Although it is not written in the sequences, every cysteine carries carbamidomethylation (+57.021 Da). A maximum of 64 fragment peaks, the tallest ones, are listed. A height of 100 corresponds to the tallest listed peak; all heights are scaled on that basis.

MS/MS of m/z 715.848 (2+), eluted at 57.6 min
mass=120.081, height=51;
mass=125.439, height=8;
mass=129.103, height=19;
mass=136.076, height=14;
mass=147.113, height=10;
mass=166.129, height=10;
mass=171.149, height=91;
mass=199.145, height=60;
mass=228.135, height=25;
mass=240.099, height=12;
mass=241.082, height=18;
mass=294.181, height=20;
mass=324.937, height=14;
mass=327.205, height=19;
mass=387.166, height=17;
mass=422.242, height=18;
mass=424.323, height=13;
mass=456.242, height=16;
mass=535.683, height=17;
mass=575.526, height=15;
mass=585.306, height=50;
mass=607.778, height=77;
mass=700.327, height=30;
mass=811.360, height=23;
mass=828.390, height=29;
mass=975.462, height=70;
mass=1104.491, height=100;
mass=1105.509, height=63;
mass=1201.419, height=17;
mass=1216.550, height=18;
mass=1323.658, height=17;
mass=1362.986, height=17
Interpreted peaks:
immonium F: 120.081
y1-H2O+: 129.103
immonium Y: 136.076
y1+: 147.113
a2+: 171.149
b2+: 199.145
internal VQ: 228.135
y2+: 294.181
b3+: 327.205
y3+: 422.242
b4+: 456.242
y4+: 585.306
y9-H2O++: 607.778
y5+: 700.327
y6-NH3+: 811.360
y6+: 828.390
y7+: 975.462
y8+: 1104.491
Peptide matches: {"VVQEFQDYQFK": "fairly confident, 90%"}
Elemental formula: C67H95N15O20
Monoisotopic mass: 1429.6878 Da
Share of listed intensity explained: 74%
Protein: tRNA (guanine(6)-N(2))-methyltransferase THUMP3 (THUMPD3, Q9BV44)
Location: 97-107
Taxon: Homo sapiens

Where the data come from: Derived from Homo sapiens. The peptide ions were fragmented by HCD.